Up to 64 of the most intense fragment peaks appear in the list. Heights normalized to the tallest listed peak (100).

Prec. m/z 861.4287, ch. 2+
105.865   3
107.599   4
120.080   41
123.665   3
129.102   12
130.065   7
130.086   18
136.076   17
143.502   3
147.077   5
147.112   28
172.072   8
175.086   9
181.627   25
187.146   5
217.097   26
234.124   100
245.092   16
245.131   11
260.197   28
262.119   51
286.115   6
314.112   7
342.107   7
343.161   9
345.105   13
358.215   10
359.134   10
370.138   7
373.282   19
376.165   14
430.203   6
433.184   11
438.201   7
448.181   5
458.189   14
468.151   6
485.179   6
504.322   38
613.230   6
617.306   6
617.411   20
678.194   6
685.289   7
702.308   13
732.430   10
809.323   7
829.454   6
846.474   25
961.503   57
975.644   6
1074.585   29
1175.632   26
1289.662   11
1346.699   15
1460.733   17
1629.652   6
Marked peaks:
147.112  y1
260.197  y2
373.282  y3
504.322  y4
617.411  y5
732.430  y6
846.474  y7
961.503  y8
1074.585  y9
1175.632  y10
1289.662  y11
1346.699  y12
1460.733  y13
262.119  b2
376.165  b3
433.184  b4
129.102  y1-H2O
130.086  y1-NH3
829.454  y7-NH3
245.092  b2-NH3
359.134  b3-NH3
234.124  a2
172.072  internal-NG
245.131  internal-IM
286.115  internal-NGN
343.161  internal-LDN
345.105  internal-DND
358.215  internal-IML
458.189  internal-LDND
120.080  Imm-F
Proposed peptide: NFNGNTLDNDIMLIK (confidence 0.99)
Modifications: none
Precursor mass error: -1.5 ppm
Matched intensity: 76%
Bonds covered: 13 of 14
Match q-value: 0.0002
Source protein: Trypsin (P00761)
Residues: 83-97
Organism: Sus scrofa
Cleavage: one end was not made by the enzyme
Order taken from the database: N1-F2

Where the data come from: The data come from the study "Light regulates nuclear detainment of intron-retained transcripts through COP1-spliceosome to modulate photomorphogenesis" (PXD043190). The sample was obtained from Arabidopsis thaliana. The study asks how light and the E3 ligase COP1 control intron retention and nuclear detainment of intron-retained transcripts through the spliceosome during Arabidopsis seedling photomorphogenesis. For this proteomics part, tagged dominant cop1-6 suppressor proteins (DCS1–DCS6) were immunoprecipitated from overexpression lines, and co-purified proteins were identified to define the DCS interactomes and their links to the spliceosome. Conditions of this sample: genotype: DCS2 overexpression (YFP tag); treatment: immunoprecipitation bait DCS2 (YFP tag). Proteolysis: trypsin. MS/MS on Orbitrap Fusion, fragmentation by HCD.